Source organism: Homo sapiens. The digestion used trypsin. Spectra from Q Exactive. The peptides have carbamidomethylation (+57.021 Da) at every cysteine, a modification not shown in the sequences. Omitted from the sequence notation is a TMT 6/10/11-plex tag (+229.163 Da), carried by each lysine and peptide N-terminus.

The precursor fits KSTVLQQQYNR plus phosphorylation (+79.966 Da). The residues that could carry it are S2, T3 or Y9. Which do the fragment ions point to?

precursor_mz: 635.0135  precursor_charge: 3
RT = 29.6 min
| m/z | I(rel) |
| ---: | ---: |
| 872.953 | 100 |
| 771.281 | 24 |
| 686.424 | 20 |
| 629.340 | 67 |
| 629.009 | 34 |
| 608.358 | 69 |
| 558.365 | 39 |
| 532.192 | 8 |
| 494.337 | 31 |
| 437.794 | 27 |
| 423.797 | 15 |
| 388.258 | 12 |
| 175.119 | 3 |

The assignment to Y9 agrees with b4(2+) at 437.794, b5(2+) at 494.337 and b6(2+) at 558.365, while the assignment to T3 does not. Ion(s) b4(2+) at 437.794, b5(2+) at 494.337 and b6(2+) at 558.365: match for Y9, no match for S2. Y9 carries the modification: KSTVLQQQY[Phospho]NR.

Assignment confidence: 99%
Assigned peaks: 175.119 y1 | 388.258 b3(2+) | 437.794 b4(2+) | 494.337 b5(2+) | 532.192 y3 | 558.365 b6(2+) | 629.009 precursor-H2O(3+) | 629.340 precursor-NH3(3+) | 686.424 b8(2+) | 771.281 y5-NH3